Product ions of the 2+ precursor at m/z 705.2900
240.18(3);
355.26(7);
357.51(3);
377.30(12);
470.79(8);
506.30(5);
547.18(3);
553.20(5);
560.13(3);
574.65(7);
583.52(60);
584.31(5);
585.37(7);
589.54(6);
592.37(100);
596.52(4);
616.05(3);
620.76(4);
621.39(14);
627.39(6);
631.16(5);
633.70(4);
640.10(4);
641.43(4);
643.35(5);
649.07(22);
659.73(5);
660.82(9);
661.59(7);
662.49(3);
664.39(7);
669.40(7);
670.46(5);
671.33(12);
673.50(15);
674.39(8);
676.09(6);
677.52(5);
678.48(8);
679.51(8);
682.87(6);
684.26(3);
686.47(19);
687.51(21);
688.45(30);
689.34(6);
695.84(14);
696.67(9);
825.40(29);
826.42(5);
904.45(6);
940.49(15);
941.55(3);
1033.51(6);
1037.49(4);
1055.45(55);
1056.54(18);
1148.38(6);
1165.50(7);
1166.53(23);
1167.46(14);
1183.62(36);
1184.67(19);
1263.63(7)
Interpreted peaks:
377.30  y3 +DDK
506.30  y4 +E
621.39  y5 +D
825.40  y7 +GM(+15.99)
940.49  y8 +D
470.79  y8++
1055.45  y9 +D
1183.62  y10 +Q
592.37  y10++
649.07  y11++ +I
355.26  b3 +IIQ
585.37  b5 +DD
904.45  b8 +GM(+15.99)D
1033.51  b9 +E
1263.63  b11 +DD
1037.49  y9-H2O
1165.50  y10-H2O
1166.53  y10-NH3
583.52  y10-H2O++
826.42  y7 isotope
941.55  y8 isotope
1056.54  y9 isotope
1167.46  y10-NH3 isotope
1184.67  y10 isotope
Candidate peptides:
- IIQDDGM(+15.99)DEDDK	near certain
Modifications: oxidation on M7
Chemical formula: C55H88N14O27S
Theoretical neutral mass: 1408.5664 Da
Precursor error: -0.7 ppm
Intensity explained: 62%
Bonds covered: 9 of 11
Organism: Butyrivibrio fibrisolvens
Measured neutral mass: 1408.565 Da
Order not fixed by the main ion series: G6-M7

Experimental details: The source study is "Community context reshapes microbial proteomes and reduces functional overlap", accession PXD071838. Proteins were digested with trypsin. Fragmentation technique: CID. Expect fragment mass errors of up to 0.5 m/z.